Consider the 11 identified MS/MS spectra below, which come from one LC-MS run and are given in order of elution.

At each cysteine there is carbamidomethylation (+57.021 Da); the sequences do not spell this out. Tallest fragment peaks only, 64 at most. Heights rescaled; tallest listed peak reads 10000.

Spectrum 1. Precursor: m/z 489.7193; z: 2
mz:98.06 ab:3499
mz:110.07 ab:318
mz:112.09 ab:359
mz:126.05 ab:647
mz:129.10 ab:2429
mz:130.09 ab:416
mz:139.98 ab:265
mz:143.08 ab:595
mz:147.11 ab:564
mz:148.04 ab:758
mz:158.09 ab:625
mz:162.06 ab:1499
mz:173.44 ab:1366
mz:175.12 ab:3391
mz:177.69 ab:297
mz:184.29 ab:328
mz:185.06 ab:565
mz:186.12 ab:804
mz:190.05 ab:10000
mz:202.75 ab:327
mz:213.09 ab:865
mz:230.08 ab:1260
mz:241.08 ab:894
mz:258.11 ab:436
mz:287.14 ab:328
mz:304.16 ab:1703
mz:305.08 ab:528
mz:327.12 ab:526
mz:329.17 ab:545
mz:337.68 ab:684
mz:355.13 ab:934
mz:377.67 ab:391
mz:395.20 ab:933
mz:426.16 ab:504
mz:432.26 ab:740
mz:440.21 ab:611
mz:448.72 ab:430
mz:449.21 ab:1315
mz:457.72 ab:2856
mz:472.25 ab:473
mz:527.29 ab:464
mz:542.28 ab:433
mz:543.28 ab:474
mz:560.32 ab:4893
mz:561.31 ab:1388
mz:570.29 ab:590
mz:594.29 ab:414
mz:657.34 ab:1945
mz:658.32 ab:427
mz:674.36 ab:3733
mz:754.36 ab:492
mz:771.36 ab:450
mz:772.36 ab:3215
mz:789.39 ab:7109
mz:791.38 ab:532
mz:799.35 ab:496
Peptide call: (ac)-M(ox)DNAGKER
Conf.: almost certain, 99%
Alternatives: nothing close
Bonds covered: 6 of 7
Peak assignments: {"imm R-17": 112.09, "y(1)-17": 158.09, "a(1)": 162.06, "y(1)": 175.12, "int. GK": 186.12, "b(1)": 190.05, "int. DN": 230.08, "b(2)-64": 241.08, "y(2)": 304.16, "b(2)": 305.08, "y(6)-17^2": 329.17, "y(6)^2": 337.68, "b(3)-64": 355.13, "y(7)^2": 395.20, "y(3)": 432.26, "precursor-64^2": 457.72, "y(4)-17": 472.25, "y(5)": 560.32, "y(6)-17": 657.34, "y(6)": 674.36, "y(7)-17": 772.36, "y(7)": 789.39}

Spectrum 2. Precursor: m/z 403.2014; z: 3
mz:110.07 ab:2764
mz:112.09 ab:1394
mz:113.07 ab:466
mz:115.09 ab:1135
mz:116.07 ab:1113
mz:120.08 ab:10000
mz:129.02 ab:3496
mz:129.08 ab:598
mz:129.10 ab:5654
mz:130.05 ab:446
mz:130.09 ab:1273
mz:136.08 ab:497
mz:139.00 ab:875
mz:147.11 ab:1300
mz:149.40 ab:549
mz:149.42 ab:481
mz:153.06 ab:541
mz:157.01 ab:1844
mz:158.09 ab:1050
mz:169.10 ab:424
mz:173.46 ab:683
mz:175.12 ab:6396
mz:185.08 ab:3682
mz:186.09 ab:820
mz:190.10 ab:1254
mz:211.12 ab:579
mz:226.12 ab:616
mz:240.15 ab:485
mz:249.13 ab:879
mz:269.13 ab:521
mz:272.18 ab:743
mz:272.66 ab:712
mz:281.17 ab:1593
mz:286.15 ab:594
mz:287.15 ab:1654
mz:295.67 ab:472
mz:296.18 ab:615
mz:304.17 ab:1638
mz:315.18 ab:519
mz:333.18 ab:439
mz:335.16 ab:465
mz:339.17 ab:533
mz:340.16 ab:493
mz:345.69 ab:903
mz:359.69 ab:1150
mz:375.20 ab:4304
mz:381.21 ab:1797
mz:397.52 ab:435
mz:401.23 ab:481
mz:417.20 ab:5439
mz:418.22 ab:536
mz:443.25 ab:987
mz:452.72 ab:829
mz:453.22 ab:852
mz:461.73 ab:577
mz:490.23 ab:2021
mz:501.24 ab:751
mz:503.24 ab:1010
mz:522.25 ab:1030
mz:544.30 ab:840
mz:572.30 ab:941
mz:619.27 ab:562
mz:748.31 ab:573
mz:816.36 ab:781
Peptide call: FRREEDAER
Conf.: highly likely, 90%
Alternatives: nothing close
Bonds covered: 6 of 8
Peak assignments: {"imm R-17": 112.09, "imm F": 120.08, "y(1)-17": 158.09, "y(1)": 175.12, "y(2)-18": 286.15, "b(2)-17": 287.15, "b(5)^2": 359.69, "y(3)": 375.20, "precursor-17^3": 397.52, "b(6)^2": 417.20, "b(3)-17": 443.25, "b(7)^2": 452.72, "b(7)^2 iso1": 453.22, "y(4)": 490.23, "y(8)-17^2": 522.25, "b(4)-17": 572.30, "y(5)": 619.27, "y(6)": 748.31, "b(6)-17": 816.36}

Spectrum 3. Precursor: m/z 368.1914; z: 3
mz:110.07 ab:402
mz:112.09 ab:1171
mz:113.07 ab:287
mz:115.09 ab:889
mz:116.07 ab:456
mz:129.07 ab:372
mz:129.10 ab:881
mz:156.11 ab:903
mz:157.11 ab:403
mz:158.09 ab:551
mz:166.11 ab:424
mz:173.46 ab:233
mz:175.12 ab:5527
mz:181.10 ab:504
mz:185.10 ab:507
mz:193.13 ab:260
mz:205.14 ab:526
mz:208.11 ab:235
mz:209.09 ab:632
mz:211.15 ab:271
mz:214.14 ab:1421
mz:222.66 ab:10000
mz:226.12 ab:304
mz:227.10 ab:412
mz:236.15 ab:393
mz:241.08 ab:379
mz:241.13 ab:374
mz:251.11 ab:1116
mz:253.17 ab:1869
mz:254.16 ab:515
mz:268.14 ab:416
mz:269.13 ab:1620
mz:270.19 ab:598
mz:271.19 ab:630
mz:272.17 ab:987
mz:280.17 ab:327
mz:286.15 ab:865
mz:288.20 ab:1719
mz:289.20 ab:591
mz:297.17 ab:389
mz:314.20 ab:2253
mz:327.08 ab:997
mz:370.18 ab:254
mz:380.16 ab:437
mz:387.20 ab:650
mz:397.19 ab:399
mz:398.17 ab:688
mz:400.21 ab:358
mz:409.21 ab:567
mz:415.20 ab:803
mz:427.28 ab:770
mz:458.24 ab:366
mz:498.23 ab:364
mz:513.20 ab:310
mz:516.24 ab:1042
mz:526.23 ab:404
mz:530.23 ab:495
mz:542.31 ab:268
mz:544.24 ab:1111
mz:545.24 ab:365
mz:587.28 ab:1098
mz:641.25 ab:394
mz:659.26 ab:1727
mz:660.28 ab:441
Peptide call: EREEDLRR
Conf.: almost certain, 99%
Alternatives: nothing close
Bonds covered: 6 of 7
Peak assignments: {"imm R-17": 112.09, "y(1)-18": 157.11, "y(1)-17": 158.09, "y(2)^2": 166.11, "y(1)": 175.12, "y(3)-17^2": 214.14, "y(3)^2": 222.66, "b(2)-18": 268.14, "b(2)-17": 269.13, "int. LR": 270.19, "y(4)^2": 280.17, "b(2)": 286.15, "y(2)-17": 314.20, "a(3)": 387.20, "b(3)-18": 397.19, "b(3)-17": 398.17, "y(6)-18^2": 400.21, "y(6)^2": 409.21, "b(3)": 415.20, "y(3)-17": 427.28, "a(4)": 516.24, "b(4)-18": 526.23, "int. REED": 530.23, "y(4)-17": 542.31, "b(4)": 544.24, "b(5)-18": 641.25, "b(5)": 659.26}

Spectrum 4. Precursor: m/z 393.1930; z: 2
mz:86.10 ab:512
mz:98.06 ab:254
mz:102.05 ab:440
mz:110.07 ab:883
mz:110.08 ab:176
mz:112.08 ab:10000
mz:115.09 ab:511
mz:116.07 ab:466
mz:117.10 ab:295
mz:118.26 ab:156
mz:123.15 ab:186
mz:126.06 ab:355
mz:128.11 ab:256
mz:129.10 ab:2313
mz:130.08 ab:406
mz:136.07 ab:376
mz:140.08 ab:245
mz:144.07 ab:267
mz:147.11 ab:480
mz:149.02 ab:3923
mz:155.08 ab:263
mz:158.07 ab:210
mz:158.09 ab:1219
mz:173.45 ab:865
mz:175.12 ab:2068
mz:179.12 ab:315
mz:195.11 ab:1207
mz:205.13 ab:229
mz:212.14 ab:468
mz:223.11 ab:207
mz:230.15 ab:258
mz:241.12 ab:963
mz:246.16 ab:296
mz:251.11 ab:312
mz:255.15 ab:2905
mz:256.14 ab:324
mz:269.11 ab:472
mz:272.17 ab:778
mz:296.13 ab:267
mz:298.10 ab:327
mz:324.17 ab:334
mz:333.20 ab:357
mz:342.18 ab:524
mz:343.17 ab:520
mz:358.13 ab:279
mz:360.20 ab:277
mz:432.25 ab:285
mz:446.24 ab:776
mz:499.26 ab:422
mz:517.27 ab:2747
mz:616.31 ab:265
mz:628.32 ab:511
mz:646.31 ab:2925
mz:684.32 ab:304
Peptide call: (ac)-PEASSPR
Conf.: almost certain, 99%
Alternatives: nothing close
Bonds covered: 5 of 6
Peak assignments: {"imm E": 102.05, "a(1)": 112.08, "y(1)-17": 158.09, "y(1)": 175.12, "a(2)": 241.12, "b(2)-18": 251.11, "y(2)-17": 255.15, "b(2)": 269.11, "y(2)": 272.17, "y(3)-17": 342.18, "y(4)": 446.24, "y(5)-18": 499.26, "y(5)": 517.27, "y(6)": 646.31}

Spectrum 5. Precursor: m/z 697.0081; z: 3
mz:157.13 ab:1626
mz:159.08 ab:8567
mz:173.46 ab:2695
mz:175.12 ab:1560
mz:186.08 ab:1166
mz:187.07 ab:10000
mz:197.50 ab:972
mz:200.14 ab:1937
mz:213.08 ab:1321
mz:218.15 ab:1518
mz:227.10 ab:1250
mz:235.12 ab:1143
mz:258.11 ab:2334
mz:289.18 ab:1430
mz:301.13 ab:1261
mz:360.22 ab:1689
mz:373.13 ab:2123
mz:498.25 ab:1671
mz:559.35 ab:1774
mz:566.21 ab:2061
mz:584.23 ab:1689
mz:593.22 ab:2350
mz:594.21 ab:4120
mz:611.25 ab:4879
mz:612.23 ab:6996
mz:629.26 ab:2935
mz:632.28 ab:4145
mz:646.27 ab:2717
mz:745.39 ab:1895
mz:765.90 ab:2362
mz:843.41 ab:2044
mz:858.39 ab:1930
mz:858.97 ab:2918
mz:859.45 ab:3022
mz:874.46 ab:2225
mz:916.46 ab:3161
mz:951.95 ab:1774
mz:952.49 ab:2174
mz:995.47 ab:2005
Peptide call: DAADGEAKAEEKEADKAAAAK
Conf.: highly likely, 90%
Alternatives: nothing close
Bonds covered: 9 of 20
Peak assignments: {"a(2)": 159.08, "b(2)": 187.07, "y(2)-18": 200.14, "y(2)": 218.15, "b(3)": 258.11, "y(3)": 289.18, "y(4)": 360.22, "b(4)": 373.13, "y(6)": 559.35, "b(7)-18": 612.23, "y(15)^2": 765.90, "y(9)": 874.46, "y(18)^2": 916.46}

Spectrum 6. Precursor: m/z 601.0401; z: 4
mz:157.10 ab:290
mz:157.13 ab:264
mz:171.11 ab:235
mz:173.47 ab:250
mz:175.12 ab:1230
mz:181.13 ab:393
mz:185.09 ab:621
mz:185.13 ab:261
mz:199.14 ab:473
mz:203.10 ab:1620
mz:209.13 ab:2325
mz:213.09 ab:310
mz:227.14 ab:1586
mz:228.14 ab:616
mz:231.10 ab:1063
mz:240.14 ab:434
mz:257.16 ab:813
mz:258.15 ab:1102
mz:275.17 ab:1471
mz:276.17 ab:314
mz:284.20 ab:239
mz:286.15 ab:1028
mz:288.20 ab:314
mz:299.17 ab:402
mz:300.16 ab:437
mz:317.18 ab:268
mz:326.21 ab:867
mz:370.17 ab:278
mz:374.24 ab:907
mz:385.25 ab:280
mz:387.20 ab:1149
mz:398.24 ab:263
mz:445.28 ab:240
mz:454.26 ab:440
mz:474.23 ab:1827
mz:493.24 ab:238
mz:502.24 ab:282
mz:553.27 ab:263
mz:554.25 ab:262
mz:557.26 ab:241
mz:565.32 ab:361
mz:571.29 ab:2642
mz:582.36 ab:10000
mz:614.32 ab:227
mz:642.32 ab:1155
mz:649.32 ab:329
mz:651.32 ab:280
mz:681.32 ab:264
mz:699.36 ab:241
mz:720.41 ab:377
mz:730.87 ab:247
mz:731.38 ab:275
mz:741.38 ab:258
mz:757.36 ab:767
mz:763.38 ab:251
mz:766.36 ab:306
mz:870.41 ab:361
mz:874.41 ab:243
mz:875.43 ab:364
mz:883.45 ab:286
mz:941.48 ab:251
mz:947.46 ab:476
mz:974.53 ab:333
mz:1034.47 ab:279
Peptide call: TEEGLQGHDHKEVALDAPSPDR
Conf.: highly likely, 90%
Alternatives: nothing close
Bonds covered: 9 of 21
Peak assignments: {"y(1)": 175.12, "a(2)": 203.10, "b(2)-18": 213.09, "b(2)": 231.10, "int. VAL": 284.20, "y(5)^2": 286.15, "int. EGL": 300.16, "y(3)-17": 370.17, "y(3)": 387.20, "y(4)": 474.23, "y(5)-18": 553.27, "y(5)-17": 554.25, "y(5)": 571.29, "y(6)": 642.32, "y(7)": 757.36, "b(14)^2": 766.36, "y(9)": 941.48}

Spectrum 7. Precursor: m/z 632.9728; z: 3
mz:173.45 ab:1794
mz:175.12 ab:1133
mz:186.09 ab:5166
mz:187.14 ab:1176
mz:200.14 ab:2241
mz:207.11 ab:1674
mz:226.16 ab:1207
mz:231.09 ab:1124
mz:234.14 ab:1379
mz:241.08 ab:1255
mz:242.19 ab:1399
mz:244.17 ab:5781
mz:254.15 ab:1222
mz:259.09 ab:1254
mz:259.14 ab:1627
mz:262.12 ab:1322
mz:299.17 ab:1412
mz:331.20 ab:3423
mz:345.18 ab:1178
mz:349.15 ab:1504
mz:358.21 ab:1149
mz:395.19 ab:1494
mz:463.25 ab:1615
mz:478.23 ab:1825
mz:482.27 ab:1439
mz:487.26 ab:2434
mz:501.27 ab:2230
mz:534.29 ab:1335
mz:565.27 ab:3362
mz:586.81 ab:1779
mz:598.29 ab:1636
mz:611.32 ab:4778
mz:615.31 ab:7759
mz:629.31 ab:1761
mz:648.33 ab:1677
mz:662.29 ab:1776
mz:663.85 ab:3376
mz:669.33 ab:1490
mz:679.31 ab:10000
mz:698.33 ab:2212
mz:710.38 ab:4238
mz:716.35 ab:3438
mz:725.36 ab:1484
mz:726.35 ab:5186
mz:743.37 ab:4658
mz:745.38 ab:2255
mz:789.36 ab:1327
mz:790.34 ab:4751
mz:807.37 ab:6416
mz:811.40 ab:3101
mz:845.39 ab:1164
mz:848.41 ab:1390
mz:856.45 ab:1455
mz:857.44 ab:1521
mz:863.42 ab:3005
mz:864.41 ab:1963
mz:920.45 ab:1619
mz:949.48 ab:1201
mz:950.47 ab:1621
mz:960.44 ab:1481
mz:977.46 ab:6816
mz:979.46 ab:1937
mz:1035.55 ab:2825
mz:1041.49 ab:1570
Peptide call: LKEEESFNIQNSM(ox)SPK
Conf.: almost certain, 99%
Alternatives: nothing close
Bonds covered: 11 of 15
Peak assignments: {"y(2)-18": 226.16, "int. EE-18": 241.08, "b(2)": 242.19, "y(2)": 244.17, "int. EE": 259.09, "int. FN": 262.12, "y(3)": 331.20, "int. SFN": 349.15, "y(7)-18^2": 395.19, "y(4)": 478.23, "b(4)-18": 482.27, "y(5)-64": 501.27, "y(5)": 565.27, "y(6)-64": 615.31, "b(5)": 629.31, "y(6)-17": 662.29, "y(6)": 679.31, "b(6)-18": 698.33, "b(6)": 716.35, "y(7)-64": 743.37, "y(7)-18": 789.36, "y(7)-17": 790.34, "y(7)": 807.37, "b(7)-18": 845.39, "b(7)": 863.42, "y(8)": 920.45, "b(8)-17": 960.44, "b(8)": 977.46}

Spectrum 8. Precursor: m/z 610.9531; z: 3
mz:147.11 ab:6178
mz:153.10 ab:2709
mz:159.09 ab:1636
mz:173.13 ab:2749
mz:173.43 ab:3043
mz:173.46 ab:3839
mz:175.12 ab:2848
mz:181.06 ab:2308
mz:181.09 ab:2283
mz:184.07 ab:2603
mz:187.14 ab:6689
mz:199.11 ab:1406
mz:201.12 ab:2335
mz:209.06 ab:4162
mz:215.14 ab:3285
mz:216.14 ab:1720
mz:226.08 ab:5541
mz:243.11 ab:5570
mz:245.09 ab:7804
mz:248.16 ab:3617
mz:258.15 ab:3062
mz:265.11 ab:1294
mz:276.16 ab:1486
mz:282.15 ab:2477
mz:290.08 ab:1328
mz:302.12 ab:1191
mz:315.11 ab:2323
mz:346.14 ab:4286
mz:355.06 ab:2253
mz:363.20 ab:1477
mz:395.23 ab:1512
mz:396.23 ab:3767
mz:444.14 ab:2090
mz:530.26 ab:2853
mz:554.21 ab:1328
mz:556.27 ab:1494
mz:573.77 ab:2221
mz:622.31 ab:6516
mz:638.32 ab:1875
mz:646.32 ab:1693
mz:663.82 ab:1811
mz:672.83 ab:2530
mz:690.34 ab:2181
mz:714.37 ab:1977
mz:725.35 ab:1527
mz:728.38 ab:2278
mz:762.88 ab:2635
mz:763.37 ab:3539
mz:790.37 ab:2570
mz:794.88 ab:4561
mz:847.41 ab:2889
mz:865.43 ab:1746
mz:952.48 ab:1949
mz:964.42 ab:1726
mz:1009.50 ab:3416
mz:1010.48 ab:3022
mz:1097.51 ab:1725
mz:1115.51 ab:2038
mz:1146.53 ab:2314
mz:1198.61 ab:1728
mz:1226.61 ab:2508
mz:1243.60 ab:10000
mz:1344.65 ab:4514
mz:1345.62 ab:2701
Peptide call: NQPM(ox)TPEAVRDNWEK
Conf.: highly likely, 90%
Alternatives: nothing close
Bonds covered: 6 of 14
Peak assignments: {"y(1)": 147.11, "imm W": 159.09, "b(2)-17": 226.08, "b(2)": 243.11, "y(2)-18": 258.15, "int. PM(ox)T": 346.14, "y(9)^2": 573.77, "y(10)^2": 622.31, "y(11)-18^2": 663.82, "y(11)^2": 672.83, "y(13)^2": 794.88, "y(6)": 847.41, "y(9)": 1146.53, "y(10)": 1243.60, "y(11)": 1344.65}

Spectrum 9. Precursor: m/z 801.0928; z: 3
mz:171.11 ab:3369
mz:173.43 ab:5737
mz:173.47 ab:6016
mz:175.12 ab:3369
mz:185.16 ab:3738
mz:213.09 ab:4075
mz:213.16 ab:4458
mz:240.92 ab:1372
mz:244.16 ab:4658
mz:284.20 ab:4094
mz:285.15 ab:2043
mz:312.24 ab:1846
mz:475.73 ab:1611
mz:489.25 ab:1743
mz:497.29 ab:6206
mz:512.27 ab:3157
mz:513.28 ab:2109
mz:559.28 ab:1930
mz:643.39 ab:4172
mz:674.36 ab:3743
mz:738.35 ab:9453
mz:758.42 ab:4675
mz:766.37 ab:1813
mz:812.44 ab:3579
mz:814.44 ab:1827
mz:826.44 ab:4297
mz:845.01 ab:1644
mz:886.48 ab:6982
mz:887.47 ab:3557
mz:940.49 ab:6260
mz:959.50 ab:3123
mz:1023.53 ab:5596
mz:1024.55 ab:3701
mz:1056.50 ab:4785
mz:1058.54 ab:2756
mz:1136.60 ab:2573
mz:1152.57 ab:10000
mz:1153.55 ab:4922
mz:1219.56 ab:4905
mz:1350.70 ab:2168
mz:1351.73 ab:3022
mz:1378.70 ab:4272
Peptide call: ARLELNENPDILHQDIQQVR
Conf.: highly likely, 90%
Alternatives: nothing close
Bonds covered: 9 of 19
Peak assignments: {"y(1)": 175.12, "y(8)^2": 512.27, "y(4)-17": 513.28, "y(5)": 643.39, "y(11)-17^2": 674.36, "y(6)": 758.42, "b(7)": 826.44, "y(7)": 886.48, "b(8)": 940.49, "y(8)": 1023.53, "y(9)": 1136.60, "b(10)": 1152.57}

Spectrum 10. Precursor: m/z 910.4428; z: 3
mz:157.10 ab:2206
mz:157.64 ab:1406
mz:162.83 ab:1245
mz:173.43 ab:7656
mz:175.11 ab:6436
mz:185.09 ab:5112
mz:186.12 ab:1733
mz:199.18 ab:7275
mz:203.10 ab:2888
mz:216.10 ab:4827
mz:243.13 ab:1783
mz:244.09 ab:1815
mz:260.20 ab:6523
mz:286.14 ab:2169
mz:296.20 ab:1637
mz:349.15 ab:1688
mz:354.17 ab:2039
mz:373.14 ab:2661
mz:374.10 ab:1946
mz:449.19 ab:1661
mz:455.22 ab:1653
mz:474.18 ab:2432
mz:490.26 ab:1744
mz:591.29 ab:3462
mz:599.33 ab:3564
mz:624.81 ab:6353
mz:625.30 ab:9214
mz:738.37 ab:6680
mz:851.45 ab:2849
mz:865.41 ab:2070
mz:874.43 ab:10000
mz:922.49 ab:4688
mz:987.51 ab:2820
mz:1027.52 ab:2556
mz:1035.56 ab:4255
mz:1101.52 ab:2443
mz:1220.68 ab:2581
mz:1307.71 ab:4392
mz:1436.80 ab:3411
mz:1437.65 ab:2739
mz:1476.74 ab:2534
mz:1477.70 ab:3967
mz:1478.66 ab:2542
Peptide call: TTTNEELEDM(ox)LESGKLAIFTDDIK
Conf.: highly likely, 90%
Alternatives: nothing close
Bonds covered: 11 of 23
Peak assignments: {"a(2)": 175.11, "b(2)-18": 185.09, "b(2)": 203.10, "y(2)": 260.20, "b(3)-18": 286.14, "int. TNEE": 474.18, "y(4)": 490.26, "y(5)": 591.29, "y(6)": 738.37, "y(7)": 851.45, "y(8)": 922.49, "y(18)^2": 1027.52, "y(9)": 1035.56, "y(11)": 1220.68, "y(12)": 1307.71}

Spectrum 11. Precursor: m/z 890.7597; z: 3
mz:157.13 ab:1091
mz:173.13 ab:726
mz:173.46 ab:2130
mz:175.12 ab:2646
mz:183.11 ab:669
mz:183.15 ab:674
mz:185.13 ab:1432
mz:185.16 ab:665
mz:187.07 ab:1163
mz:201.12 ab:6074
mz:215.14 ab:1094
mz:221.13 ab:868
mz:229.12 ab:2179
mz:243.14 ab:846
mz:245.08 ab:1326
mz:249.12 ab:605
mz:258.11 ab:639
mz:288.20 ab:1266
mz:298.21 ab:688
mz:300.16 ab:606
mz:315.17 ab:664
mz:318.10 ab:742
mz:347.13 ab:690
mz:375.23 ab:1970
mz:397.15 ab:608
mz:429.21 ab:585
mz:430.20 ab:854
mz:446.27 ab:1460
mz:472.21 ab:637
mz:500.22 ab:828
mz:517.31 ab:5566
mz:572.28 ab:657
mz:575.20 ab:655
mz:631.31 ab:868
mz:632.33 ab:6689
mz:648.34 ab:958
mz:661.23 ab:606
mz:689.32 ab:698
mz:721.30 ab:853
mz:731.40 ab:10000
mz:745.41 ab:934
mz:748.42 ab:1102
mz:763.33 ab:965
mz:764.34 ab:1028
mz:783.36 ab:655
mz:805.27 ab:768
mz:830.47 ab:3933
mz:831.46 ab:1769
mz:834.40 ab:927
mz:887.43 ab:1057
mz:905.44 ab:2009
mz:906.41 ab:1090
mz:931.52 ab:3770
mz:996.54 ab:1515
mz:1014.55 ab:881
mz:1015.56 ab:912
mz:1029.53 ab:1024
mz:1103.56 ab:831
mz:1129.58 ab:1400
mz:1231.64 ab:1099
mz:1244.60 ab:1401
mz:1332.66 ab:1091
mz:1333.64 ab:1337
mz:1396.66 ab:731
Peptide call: YGISNLDAAIEGASDDM(ox)TVVDAASLR
Conf.: highly likely, 90%
Alternatives: nothing close
Bonds covered: 12 of 25
Peak assignments: {"int. AI-28": 157.13, "y(1)": 175.12, "int. IS-18": 183.11, "int. AI": 185.13, "int. DA": 187.07, "int. IS": 201.12, "int. IE-28": 215.14, "int. LD": 229.12, "int. IE": 243.14, "y(2)": 288.20, "y(3)": 375.23, "y(4)": 446.27, "y(5)": 517.31, "b(6)-17": 631.31, "y(6)": 632.33, "b(6)": 648.34, "y(13)-18^2": 689.32, "y(7)": 731.40, "y(8)": 830.47, "b(8)": 834.40, "b(9)-18": 887.43, "b(9)": 905.44, "y(9)": 931.52, "y(10)-64": 1014.55, "y(10)-64 iso1": 1015.56, "y(11)-64": 1129.58}

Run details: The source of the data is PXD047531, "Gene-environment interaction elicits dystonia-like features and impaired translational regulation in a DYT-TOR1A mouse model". The sample comes from Mus musculus. Tissue lysed in RIPA buffer, acetone precipitated, reduced and alkylated, separated by SDS-PAGE, each lane cut into 15 slices and digested in-gel with trypsin; nanoLC-MS/MS on Orbitrap Fusion, 30 min C18 gradient, HCD, data-dependent label-free acquisition. The digesting enzyme was trypsin. Fragmentation: HCD; instrument: Orbitrap Fusion.